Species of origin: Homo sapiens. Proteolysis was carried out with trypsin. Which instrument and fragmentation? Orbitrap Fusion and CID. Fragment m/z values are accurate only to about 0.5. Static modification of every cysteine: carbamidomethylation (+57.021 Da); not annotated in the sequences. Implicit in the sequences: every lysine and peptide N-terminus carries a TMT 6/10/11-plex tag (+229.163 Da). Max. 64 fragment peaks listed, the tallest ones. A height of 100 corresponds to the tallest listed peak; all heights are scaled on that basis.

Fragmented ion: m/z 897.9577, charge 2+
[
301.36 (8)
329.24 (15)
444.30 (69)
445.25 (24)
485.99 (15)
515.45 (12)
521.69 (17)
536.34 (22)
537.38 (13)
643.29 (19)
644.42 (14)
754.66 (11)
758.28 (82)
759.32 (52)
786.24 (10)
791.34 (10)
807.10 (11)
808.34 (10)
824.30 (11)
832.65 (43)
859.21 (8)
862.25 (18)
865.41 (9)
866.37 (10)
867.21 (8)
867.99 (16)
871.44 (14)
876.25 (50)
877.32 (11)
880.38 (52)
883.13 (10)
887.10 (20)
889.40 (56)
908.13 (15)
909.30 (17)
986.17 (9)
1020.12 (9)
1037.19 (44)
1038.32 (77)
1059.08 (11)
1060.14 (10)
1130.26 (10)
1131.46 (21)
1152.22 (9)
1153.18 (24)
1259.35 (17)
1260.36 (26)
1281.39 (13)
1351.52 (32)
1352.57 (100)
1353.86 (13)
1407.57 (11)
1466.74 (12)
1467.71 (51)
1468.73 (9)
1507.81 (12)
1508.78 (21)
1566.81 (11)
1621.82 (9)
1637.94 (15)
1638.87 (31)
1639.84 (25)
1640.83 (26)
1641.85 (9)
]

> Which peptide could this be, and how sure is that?
VDAQDETAAEFTLR
Chance of being right: 99%

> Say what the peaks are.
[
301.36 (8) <n/a>
329.24 (15) <b1+>
444.30 (69) <b2+>
445.25 (24) <b2+ isotope>
485.99 (15) <n/a>
515.45 (12) <n/a>
521.69 (17) <n/a>
536.34 (22) <y4+>
537.38 (13) <n/a>
643.29 (19) <b4+>
644.42 (14) <n/a>
754.66 (11) <n/a>
758.28 (82) <b5+>
759.32 (52) <b5+ isotope>
786.24 (10) <n/a>
791.34 (10) <n/a>
807.10 (11) <y7+>
808.34 (10) <n/a>
824.30 (11) <n/a>
832.65 (43) <n/a>
859.21 (8) <a6+>
862.25 (18) <n/a>
865.41 (9) <n/a>
866.37 (10) <n/a>
867.21 (8) <n/a>
867.99 (16) <n/a>
871.44 (14) <n/a>
876.25 (50) <n/a>
877.32 (11) <n/a>
880.38 (52) <n/a>
883.13 (10) <n/a>
887.10 (20) <b6+>
889.40 (56) <n/a>
908.13 (15) <y8+>
909.30 (17) <n/a>
986.17 (9) <n/a>
1020.12 (9) <n/a>
1037.19 (44) <y9+>
1038.32 (77) <n/a>
1059.08 (11) <n/a>
1060.14 (10) <n/a>
1130.26 (10) <b9+>
1131.46 (21) <n/a>
1152.22 (9) <y10+>
1153.18 (24) <n/a>
1259.35 (17) <b10+>
1260.36 (26) <n/a>
1281.39 (13) <n/a>
1351.52 (32) <y12+>
1352.57 (100) <n/a>
1353.86 (13) <n/a>
1407.57 (11) <n/a>
1466.74 (12) <y13+>
1467.71 (51) <n/a>
1468.73 (9) <n/a>
1507.81 (12) <n/a>
1508.78 (21) <n/a>
1566.81 (11) <n/a>
1621.82 (9) <n/a>
1637.94 (15) <n/a>
1638.87 (31) <n/a>
1639.84 (25) <n/a>
1640.83 (26) <n/a>
1641.85 (9) <n/a>
]